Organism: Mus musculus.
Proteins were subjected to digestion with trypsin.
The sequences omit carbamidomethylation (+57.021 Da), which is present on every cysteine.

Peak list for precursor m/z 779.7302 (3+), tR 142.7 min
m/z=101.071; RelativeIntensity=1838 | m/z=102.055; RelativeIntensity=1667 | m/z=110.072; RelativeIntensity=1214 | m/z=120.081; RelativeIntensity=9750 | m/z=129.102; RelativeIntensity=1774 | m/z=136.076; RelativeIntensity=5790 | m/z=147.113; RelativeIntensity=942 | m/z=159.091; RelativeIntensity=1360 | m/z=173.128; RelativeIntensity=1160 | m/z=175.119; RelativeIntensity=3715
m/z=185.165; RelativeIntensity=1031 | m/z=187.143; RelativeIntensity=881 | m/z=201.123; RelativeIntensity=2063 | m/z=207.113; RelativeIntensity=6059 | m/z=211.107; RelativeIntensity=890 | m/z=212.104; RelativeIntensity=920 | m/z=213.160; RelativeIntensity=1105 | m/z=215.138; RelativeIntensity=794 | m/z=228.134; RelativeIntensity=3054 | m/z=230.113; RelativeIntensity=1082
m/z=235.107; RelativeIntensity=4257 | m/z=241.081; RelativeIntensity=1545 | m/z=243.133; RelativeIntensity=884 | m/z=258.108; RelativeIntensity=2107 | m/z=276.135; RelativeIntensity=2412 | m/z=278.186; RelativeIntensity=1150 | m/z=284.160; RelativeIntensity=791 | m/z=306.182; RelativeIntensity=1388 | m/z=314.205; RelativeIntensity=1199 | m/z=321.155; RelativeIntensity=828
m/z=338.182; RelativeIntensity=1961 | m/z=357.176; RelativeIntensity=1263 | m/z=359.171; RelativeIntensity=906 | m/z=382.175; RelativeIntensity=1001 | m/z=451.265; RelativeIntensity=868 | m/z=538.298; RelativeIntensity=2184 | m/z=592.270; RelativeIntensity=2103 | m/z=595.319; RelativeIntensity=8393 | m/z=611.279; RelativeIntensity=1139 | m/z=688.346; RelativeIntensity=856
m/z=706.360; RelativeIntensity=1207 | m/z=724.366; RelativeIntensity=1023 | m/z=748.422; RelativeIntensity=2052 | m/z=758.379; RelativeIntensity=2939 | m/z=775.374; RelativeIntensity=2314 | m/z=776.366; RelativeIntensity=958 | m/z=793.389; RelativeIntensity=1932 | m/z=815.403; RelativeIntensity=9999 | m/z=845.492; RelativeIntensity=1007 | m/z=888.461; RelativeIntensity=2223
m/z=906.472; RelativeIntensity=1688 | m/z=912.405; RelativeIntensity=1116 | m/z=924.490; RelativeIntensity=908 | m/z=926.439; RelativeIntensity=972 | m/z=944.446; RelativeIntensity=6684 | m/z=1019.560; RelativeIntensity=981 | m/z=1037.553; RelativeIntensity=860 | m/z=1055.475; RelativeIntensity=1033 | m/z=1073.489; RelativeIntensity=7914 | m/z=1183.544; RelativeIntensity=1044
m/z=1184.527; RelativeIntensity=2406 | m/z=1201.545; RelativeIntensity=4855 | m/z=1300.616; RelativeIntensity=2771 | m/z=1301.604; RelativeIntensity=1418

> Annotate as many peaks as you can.
y1 +R (175.119) | y2 +Y (338.182) | y3 +L (451.265) | y4 +S (538.298) | y5 +G (595.319) | y6 +Y (758.379) | y7 +G (815.403) | y8 +E (944.446) | y9 +E (1073.489) | y10 +Q (1201.545) | y11 +V (1300.616) | b2 +SF (235.107) | b3 +F (382.175) | b5 +QT (611.279) | b6 +L (724.366) | b8 +SL (924.490) | y2-NH3 (321.155) | y8-H2O (926.439) | y9-H2O (1055.475) | y10-H2O (1183.544) | y10-NH3 (1184.527) | y10-H2O²⁺ (592.270) | b6-H2O (706.360) | b7-H2O (793.389) | b8-H2O (906.472) | b9-H2O (1019.560) | a2 (207.113) | internal LS-CO (173.128) | internal IV-CO (185.165) | internal TL-CO (187.143) | internal LS (201.123) | internal QT-H2O (212.104) | internal IV (213.160) | internal TL (215.138) | internal VQ (228.134) | internal QT (230.113) | internal QE (258.108) | internal FQ (276.135) | internal LSL (314.205) | internal VQE (357.176) | imm Q (101.071) | imm E (102.055) | imm F (120.081) | imm Y (136.076)

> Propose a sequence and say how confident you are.
SFFQTLSLIVQEEGYGSLYR
Chance of being right: 99%

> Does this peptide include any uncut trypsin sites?
Missed cleavages: none.